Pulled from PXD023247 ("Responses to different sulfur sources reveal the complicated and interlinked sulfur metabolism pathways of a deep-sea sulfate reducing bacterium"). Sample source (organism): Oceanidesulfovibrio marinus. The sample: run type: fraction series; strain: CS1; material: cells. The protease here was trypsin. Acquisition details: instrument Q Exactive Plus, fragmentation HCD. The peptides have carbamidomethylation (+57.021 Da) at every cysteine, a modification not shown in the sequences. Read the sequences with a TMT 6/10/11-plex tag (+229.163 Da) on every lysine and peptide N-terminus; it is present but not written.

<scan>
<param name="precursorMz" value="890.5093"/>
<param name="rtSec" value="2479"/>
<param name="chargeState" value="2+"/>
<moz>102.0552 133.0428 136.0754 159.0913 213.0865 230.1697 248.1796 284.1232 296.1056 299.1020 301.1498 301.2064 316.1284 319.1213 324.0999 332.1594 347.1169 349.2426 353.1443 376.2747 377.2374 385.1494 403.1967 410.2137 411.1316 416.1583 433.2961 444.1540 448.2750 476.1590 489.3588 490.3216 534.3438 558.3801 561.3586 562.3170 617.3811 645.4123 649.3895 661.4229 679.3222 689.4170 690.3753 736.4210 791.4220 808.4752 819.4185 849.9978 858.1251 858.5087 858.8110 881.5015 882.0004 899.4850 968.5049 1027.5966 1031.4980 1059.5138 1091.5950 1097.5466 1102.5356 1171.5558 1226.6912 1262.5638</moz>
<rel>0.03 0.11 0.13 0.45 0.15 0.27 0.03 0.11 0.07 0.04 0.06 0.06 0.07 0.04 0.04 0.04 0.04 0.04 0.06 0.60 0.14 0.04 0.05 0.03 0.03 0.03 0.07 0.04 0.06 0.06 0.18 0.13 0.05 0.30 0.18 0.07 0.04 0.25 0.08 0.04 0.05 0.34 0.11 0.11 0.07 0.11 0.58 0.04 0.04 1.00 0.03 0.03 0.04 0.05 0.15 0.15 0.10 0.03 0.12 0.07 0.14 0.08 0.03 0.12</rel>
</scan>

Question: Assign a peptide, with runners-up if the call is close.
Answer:
1) FLAQPEALM[Oxidation]TGK: 99%

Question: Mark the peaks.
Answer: y1 376.2747 | y2 433.2961 | y3 534.3438 | y8 1091.5950 | b1 377.2374 | b2 490.3216 | b3 561.3586 | b4 689.4170 | y4-CH4SO 617.3811 | y8-CH4SO 1027.5966 | y10-CH4SO 1226.6912 | a1 349.2426 | a4 661.4229 | precursor-CH4SO^2+ 858.5087 | precursor-H2O^2+ 881.5015 | precursor-NH3^2+ 882.0004 | Imm-E 102.0552 | whole tag 230.1697

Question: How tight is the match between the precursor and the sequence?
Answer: The calculated m/z equals 890.5076; accordingly, the error equals +1.9 ppm.

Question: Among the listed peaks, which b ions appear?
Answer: b1, b2, b3 and b4.